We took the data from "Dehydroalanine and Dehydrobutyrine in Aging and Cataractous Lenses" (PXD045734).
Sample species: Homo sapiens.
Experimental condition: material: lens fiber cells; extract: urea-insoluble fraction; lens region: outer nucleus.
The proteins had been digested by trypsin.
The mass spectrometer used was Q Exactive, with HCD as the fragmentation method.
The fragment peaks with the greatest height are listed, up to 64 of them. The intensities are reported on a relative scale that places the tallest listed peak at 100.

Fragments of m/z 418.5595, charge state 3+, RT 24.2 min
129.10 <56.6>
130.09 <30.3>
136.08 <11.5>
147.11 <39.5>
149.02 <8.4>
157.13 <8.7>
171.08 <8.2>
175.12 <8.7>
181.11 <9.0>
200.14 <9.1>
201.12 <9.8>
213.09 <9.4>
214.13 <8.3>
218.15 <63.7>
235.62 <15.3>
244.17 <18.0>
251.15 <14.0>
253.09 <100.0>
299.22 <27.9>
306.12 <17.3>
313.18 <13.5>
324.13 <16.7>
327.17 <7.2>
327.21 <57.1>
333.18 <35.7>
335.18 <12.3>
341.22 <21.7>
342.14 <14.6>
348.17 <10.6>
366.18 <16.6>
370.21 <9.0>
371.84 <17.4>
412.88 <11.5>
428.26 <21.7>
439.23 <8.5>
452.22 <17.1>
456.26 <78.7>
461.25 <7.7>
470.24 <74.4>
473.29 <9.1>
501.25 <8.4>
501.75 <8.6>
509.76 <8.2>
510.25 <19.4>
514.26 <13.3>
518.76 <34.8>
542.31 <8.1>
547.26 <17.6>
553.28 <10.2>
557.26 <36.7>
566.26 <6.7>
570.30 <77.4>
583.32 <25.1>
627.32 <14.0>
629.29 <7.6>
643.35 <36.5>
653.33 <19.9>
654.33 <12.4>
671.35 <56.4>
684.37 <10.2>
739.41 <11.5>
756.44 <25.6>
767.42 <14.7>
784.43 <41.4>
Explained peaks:
y1 147.11
y2 218.15
y3 333.18
y4 470.24
y4²⁺ 235.62
y5 583.32
y6 684.37
b2 214.13
b3 327.21
b4 456.26
b5 570.30
b6 671.35
b7 784.43
b8²⁺ 461.25
b9²⁺ 518.76
y1-H2O 129.10
y1-NH3 130.09
y2-H2O 200.14
y2-NH3 201.12
y4-H2O 452.22
b4-NH3 439.23
b5-NH3 553.28
b6-H2O 653.33
b6-NH3 654.33
b6-H2O²⁺ 327.17
b9-H2O²⁺ 509.76
b9-NH3²⁺ 510.25
a3 299.22
a4 428.26
a5 542.31
a6 643.35
a7 756.44
precursor-NH3³⁺ 412.88
internal-LH 251.15
internal-HD 253.09
internal-HDA 324.13
internal-LHD 366.18
Suggested sequence: RGLENTLHDAK
Confidence: near certain, 99%
Mods: none; Elemental formula: C52H88N18O18; Calculated mass: 1252.6524 Da; Share of listed intensity explained: 76%; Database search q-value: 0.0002; Protein match: Phakinin (BFSP2, Q13515); Organism: Homo sapiens; Neutral mass: 1252.657 Da; Order taken from the database: R1-G2